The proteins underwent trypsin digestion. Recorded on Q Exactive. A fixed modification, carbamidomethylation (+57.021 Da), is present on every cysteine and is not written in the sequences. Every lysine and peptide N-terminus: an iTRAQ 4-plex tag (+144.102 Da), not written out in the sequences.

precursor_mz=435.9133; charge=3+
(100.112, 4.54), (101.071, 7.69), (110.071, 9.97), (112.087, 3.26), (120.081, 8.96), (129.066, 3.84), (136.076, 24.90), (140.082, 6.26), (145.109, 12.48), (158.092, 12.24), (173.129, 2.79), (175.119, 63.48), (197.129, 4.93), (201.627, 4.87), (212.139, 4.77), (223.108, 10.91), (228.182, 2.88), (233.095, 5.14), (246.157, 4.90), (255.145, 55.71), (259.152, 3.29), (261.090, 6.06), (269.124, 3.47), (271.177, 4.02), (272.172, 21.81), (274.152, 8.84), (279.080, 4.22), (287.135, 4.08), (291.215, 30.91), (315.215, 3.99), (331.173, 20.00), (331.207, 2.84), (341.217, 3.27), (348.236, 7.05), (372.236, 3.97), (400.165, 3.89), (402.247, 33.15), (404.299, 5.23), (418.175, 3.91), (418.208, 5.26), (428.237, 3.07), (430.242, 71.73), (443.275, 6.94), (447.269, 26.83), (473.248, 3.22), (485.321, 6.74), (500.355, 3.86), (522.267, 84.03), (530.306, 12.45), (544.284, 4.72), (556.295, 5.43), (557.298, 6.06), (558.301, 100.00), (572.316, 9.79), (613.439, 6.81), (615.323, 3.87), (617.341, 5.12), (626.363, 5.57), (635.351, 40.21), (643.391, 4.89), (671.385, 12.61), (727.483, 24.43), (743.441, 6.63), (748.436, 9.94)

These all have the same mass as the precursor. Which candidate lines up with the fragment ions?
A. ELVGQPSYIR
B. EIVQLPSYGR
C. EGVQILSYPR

Option C.

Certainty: high
Ion assignments: Imm-Q at 101.071; Imm-R-NH3 at 112.087; Imm-Y at 136.076; intact tag at 145.109; y1-NH3+ at 158.092; y1+ at 175.119; a1+ at 246.157; y2-NH3+ at 255.145; y2+ at 272.172; b1+ at 274.152; b2+ at 331.173; int. VQI at 341.217; a3+ at 402.247; y3-NH3+ at 418.208; b3+ at 430.242; y4+ at 522.267; a4+ at 530.306; b4+ at 558.301; y5-H2O+ at 617.341; y5+ at 635.351; a5+ at 643.391; b5+ at 671.385; y6+ at 748.436